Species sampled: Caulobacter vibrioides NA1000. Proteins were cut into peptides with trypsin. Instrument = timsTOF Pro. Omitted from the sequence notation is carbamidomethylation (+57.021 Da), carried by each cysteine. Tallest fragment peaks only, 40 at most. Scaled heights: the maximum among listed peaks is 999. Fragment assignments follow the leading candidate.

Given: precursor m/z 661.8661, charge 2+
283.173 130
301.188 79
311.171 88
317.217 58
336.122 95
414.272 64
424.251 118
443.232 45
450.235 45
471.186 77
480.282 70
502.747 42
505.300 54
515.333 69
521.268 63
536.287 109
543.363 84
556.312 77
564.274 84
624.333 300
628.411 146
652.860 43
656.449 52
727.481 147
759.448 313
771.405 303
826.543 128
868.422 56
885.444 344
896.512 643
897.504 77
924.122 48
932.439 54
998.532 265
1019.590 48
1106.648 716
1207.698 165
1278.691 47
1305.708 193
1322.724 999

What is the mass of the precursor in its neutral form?
Applying (m/z − 1.00728) × 2 yields 1321.718 Da.

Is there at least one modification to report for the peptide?
No modifications to list.

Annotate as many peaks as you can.
ion	m/z
y4	515.333
y5	628.411
y6	759.448
y7	896.512
y8^2	505.300
y9	1106.648
y10	1207.698
b5	564.274
precursor-18^2	652.860
precursor	1322.724

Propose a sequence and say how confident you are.
- DTPIHMLNLIR | very strong, 99%

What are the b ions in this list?
b5.

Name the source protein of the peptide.
DUF1330 domain-containing protein (CCNA_03572, A0A0H3CCJ9), residues 20 to 30.

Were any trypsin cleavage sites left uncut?
No missed sites.

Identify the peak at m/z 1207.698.
m/z 1207.698 is assigned as y10, that is, the last 10 residues (TPIHMLNLIR), charge 1+.